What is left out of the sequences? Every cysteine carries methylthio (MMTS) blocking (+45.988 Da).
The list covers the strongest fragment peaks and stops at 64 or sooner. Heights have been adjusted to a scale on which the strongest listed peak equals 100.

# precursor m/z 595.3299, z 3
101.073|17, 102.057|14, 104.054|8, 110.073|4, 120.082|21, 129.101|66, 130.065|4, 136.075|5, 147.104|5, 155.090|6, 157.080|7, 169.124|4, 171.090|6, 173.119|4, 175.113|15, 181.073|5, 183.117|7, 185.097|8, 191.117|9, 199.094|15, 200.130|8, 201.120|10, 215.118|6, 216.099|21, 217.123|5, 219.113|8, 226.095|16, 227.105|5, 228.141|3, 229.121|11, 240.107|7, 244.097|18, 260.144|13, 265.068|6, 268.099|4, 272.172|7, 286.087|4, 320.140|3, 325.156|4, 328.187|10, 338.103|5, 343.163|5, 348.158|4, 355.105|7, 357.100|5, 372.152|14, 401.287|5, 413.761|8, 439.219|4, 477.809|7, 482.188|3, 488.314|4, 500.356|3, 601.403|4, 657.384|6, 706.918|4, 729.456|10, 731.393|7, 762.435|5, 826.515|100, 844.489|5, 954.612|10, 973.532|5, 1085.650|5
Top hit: NEQVDLMKPGATVILR (99%)
Molecular formula: C77H134N22O24S; Intensity explained: 36%; Bond coverage: 9 of 15; Neutral mass: 1782.968 Da; Residues whose order the peaks leave open: N1-Q3, D5-L6, G10-A11, I14-R16
Interpreted peaks: 826.515 is y8; 216.099 is a2; 372.152 is b3; 729.456 is y7; 328.187 is internal VDL; 954.612 is y9; 104.054 is Imm-M; 413.761 is y8^2+; 477.809 is y9^2+; 657.384 is y12^2+; 1085.650 is y10; 343.163 is internal QVD; 401.287 is y3; 762.435 is y14-NH3^2+; 601.403 is y5; 706.918 is y13^2+; 500.356 is y4

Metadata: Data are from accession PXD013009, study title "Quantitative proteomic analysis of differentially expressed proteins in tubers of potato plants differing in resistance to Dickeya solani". The sample comes from Solanum tuberosum. The study compares tuber proteomes of potato cultivars and diploid Solanum hybrid clones that are highly resistant or susceptible to the soft-rot bacterium Dickeya solani. Tubers were wounded and inoculated with bacteria, mock-inoculated with water, or left intact, and sampled 8 hours later for label-free proteomics. Sample conditions: material: tuber tissue. Proteins were subjected to digestion with trypsin. The instrument was Q Exactive.